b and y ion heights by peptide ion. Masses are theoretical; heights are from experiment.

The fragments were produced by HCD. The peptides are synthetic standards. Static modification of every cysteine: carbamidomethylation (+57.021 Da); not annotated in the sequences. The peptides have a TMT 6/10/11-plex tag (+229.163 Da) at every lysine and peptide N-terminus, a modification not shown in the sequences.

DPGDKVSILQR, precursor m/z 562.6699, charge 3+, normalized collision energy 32
175.119/0.195 = y1
345.197/0.463 = b1
486.282/0.049 = b5++
535.816/0.073 = b6++
536.856/0.390 = y7++
579.332/0.122 = b7++
614.298/0.171 = b4
616.378/0.024 = y5
635.874/0.195 = b8++
671.406/1.000 = y10++
692.416/0.195 = b9++
756.445/0.195 = b10++

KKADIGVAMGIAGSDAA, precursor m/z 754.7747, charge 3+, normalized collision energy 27
161.092/0.129 = y2
276.119/0.065 = y3
363.151/0.032 = y4
420.173/0.065 = y5
491.210/0.161 = y6
565.879/0.194 = b4++
622.421/0.048 = b5++
650.931/0.065 = b6++
661.315/0.032 = y8
700.466/0.210 = b7++
735.984/0.355 = b8++
801.504/0.371 = b9++
830.015/1.000 = b10++
886.557/0.919 = b11++
922.076/0.629 = b12++
950.586/0.274 = b13++
994.102/0.145 = b14++
1051.616/0.258 = b15++

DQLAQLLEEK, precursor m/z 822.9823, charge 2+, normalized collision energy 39
345.197/0.900 = b1
376.276/0.610 = y1
473.256/1.000 = b2
505.318/0.470 = y2
586.340/0.690 = b3
634.361/0.410 = y3
657.377/0.630 = b4
747.445/0.370 = y4
785.435/0.860 = b5
860.529/0.270 = y5
898.520/0.450 = b6
988.588/0.130 = y6
1011.604/0.170 = b7
1059.625/0.250 = y7
1140.646/0.160 = b8
1172.709/0.070 = y8
1269.689/0.050 = b9
1300.767/0.060 = y9

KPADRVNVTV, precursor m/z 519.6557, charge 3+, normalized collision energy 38
118.086/0.170 = y1
219.134/0.360 = y2
294.218/1.000 = b1++
342.744/0.010 = b2++
378.263/0.070 = b3++
435.776/0.470 = b4++
513.827/0.080 = b5++
563.361/0.030 = b6++
587.428/0.110 = b1
620.382/0.210 = b7++
669.917/0.070 = b8++
687.415/0.170 = y6
720.440/0.060 = b9++
802.442/0.010 = y7
870.545/0.010 = b4
873.479/0.020 = y8
970.532/0.440 = y9
1026.646/0.030 = b5

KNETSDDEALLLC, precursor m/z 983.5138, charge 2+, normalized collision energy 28
179.048/0.110 = y1
292.133/0.130 = y2
405.217/0.040 = y3
518.301/0.020 = y4
567.314/0.080 = b6++
587.428/0.010 = b1
624.827/0.120 = b7++
689.349/0.100 = b8++
724.867/0.420 = b9++
781.409/1.000 = b10++
830.514/0.010 = b3
837.951/0.950 = b11++
894.493/0.310 = b12++
1133.620/0.020 = b6
1248.647/0.010 = b7
1377.690/0.010 = b8
1448.727/0.020 = b9
1561.811/0.030 = b10
1674.895/0.020 = b11

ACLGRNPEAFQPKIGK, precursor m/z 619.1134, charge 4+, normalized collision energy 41
301.207/0.260 = b1
376.276/0.350 = y1
394.226/0.430 = b5++
433.297/0.830 = y2
451.247/0.230 = b6++
452.323/0.050 = y4++
461.238/0.370 = b2
499.774/0.040 = b7++
500.850/1.000 = y5++
546.381/0.580 = y3
564.295/0.350 = b8++
564.879/0.150 = y6++
574.322/0.260 = b3
599.814/0.290 = b9++
631.344/0.300 = b4
638.413/0.180 = y7++
643.357/0.070 = b13+++
671.739/0.060 = y14+++
673.348/0.210 = b10++
673.932/0.190 = y8++
681.052/0.030 = b14+++
725.082/0.060 = y15+++
737.377/0.360 = b11++
785.904/0.030 = b12++
786.979/0.250 = y10++
844.001/0.040 = y11++
901.488/0.040 = b6
903.639/0.040 = y4
1000.692/0.260 = y5
1127.583/0.070 = b8
1198.620/0.040 = b9
1345.688/0.110 = b10
1473.747/0.120 = b11

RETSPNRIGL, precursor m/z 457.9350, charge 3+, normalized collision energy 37
132.102/0.250 = y1
189.123/0.292 = y2
193.639/0.208 = b1++
258.161/0.250 = b2++
308.684/0.125 = b3++
335.206/0.292 = y6++
352.200/0.625 = b4++
457.748/0.417 = b6++
572.352/0.333 = y5
669.404/1.000 = y6
756.436/0.208 = y7
857.484/0.125 = y8
986.527/0.042 = y9

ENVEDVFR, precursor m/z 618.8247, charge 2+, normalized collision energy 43
175.119/1.000 = y1
322.187/0.180 = y2
359.213/0.330 = b1
421.256/0.880 = y3
473.256/0.500 = b2
536.283/0.170 = y4
572.324/0.270 = b3
665.325/0.040 = y5
701.367/0.160 = b4
764.394/0.030 = y6
816.394/0.780 = b5
878.437/0.080 = y7
915.462/0.060 = b6

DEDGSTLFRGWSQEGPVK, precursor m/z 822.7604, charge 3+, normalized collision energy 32
345.197/0.250 = b1
376.276/0.500 = y1
572.397/0.250 = y3
589.267/1.000 = b3
629.418/0.750 = y4
919.431/0.500 = b14++
939.507/0.750 = y15++